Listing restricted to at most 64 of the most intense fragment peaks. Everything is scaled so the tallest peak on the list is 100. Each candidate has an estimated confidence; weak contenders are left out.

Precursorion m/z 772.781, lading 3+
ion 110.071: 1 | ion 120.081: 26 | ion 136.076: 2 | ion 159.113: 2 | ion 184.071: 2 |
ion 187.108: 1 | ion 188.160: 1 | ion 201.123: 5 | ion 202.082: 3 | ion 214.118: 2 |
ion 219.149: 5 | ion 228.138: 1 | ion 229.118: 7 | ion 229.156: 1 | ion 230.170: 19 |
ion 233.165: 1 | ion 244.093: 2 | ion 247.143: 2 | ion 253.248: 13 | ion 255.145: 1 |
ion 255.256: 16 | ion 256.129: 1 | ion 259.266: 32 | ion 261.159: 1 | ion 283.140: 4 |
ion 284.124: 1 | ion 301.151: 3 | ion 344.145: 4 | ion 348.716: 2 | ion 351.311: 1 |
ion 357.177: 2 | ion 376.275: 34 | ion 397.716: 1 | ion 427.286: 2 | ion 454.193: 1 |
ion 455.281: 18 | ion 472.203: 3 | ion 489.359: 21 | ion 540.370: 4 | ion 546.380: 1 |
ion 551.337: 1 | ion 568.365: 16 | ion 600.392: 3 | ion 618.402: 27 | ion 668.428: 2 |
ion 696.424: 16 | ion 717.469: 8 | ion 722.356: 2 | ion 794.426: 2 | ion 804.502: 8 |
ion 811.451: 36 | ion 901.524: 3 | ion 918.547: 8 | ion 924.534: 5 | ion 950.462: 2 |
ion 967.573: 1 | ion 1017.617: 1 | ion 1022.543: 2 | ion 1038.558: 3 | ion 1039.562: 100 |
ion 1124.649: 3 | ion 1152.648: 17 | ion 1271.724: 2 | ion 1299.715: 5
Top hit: (tmt)-PQLQDLDIFVNSVEIK(tmt) (very high)
Modified residues: a TMT 6/10/11-plex tag on the N-terminus and a TMT 6/10/11-plex tag on K16 | Chemical formula: C100[13C]8H176N22[15N]2O31 | Calculated monoisotopic mass: 2315.3142 Da | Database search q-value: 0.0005 | Neutral mass: 2315.321 Da | Specificity: one end was not made by the enzyme | Order not shown by the fragments: P1-Q2
Annotated peaks:
ion 110.071: 1 ? | ion 120.081: 26 F immonium | ion 136.076: 2 ? | ion 159.113: 2 int. SV-CO | ion 184.071: 2 int. NS-H2O |
ion 187.108: 1 int. SV | ion 188.160: 1 ? | ion 201.123: 5 int. DL-CO | ion 202.082: 3 int. NS | ion 214.118: 2 int. VN |
ion 219.149: 5 int. FV-CO | ion 228.138: 1 ? | ion 229.118: 7 int. DL | ion 229.156: 1 ? | ion 230.170: 19 cleaved tag |
ion 233.165: 1 int. IF-CO | ion 244.093: 2 int. QD | ion 247.143: 2 int. FV | ion 253.248: 13 ? | ion 255.145: 1 ? |
ion 255.256: 16 ? | ion 256.129: 1 ? | ion 259.266: 32 ? | ion 261.159: 1 int. IF | ion 283.140: 4 int. VNS-H2O |
ion 284.124: 1 ? | ion 301.151: 3 int. VNS | ion 344.145: 4 int. DLD | ion 348.716: 2 ? | ion 351.311: 1 ? |
ion 357.177: 2 int. LQD | ion 376.275: 34 y1 | ion 397.716: 1 ? | ion 427.286: 2 a2 | ion 454.193: 1 ? |
ion 455.281: 18 b2 | ion 472.203: 3 int. QDLD | ion 489.359: 21 y2 | ion 540.370: 4 a3 | ion 546.380: 1 ? |
ion 551.337: 1 b3-NH3 | ion 568.365: 16 b3 | ion 600.392: 3 y3-H2O | ion 618.402: 27 y3 | ion 668.428: 2 a4 |
ion 696.424: 16 b4 | ion 717.469: 8 y4 | ion 722.356: 2 ? | ion 794.426: 2 b5-NH3 | ion 804.502: 8 y5 |
ion 811.451: 36 b5 | ion 901.524: 3 y6-NH3 | ion 918.547: 8 y6 | ion 924.534: 5 b6 | ion 950.462: 2 ? |
ion 967.573: 1 ? | ion 1017.617: 1 y7 | ion 1022.543: 2 b7-NH3 | ion 1038.558: 3 ? | ion 1039.562: 100 b7 |
ion 1124.649: 3 a8 | ion 1152.648: 17 b8 | ion 1271.724: 2 a9 | ion 1299.715: 5 b9

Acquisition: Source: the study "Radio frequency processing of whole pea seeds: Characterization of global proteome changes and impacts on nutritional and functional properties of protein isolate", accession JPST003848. The sample derives from Lathyrus oleraceus subsp. oleraceus. Protein cleavage by trypsin. Instrument: Q Exactive.